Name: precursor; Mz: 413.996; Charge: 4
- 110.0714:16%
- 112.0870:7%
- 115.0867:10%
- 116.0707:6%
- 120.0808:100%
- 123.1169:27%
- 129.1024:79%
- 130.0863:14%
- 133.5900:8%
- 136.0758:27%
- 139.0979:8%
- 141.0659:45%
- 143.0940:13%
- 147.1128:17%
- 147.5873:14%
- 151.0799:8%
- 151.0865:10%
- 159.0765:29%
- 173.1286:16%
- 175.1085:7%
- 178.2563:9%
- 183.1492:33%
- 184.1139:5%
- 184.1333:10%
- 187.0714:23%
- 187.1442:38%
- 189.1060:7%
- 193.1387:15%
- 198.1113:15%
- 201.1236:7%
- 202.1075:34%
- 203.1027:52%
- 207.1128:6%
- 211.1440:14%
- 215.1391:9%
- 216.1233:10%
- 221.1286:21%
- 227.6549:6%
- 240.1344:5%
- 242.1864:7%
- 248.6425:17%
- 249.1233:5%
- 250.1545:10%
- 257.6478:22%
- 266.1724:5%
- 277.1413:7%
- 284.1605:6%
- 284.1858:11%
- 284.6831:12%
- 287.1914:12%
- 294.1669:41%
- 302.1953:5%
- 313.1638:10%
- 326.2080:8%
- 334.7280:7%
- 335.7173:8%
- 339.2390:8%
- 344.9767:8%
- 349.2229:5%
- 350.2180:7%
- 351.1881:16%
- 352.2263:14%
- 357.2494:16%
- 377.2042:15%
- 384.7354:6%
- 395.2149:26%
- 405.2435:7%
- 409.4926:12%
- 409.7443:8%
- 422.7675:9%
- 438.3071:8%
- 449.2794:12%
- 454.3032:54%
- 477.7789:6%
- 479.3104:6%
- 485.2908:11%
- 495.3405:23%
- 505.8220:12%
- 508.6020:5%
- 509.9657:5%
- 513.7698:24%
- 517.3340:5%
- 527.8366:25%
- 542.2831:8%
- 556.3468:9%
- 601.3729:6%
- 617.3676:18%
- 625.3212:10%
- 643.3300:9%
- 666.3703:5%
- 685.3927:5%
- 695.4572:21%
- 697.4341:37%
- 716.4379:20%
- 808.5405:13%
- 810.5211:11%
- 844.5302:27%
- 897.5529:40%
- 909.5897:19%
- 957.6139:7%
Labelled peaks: 110.07 = immonium H; 112.09 = immonium R-NH3; 120.08 = immonium F; 147.59 = b2++; 189.11 = b3-H2O++; 198.11 = b3++; 203.10 = y2; 266.17 = a2; 277.14 = b2-NH3; 294.17 = b2; 313.16 = b5-H2O++; 339.24 = int(LKP); 349.22 = y6++; 377.20 = b3-H2O; 395.21 = b3; 409.49 = prec-H2O++++; 409.74 = prec-H2O++++ isotope; 449.28 = y8++; 495.34 = int(PRLK); 505.82 = y9++; 542.28 = b4; 556.35 = y10++; 625.32 = b5-H2O; 643.33 = b5; 697.43 = y6; 810.52 = y7; 897.55 = y8
Candidate sequences:
#1 RHTFTLSLPRLKPS, 99%
PTMs: none | Elemental formula: C75H125N23O19 | Bonds covered: 8 of 13 | Source protein: Macrophage colony-stimulating factor 1 receptor (CSF1R, P07333) | Location: 361-374 | Protein's organism: Homo sapiens

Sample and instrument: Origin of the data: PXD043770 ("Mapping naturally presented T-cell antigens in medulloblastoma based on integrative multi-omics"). The sample material stems from Homo sapiens. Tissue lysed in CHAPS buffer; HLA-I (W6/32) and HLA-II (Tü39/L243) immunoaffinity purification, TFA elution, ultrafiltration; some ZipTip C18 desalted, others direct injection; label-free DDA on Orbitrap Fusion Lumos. Sample conditions: material: brain tumor tissue; clinical group: medulloblastoma; extract: HLA class II immunoprecipitation (Tü39 and L243). Keep in mind that nobody digested this sample with a protease before measuring it. Mass spectrometer: Orbitrap Fusion Lumos. Fragmentation method: HCD.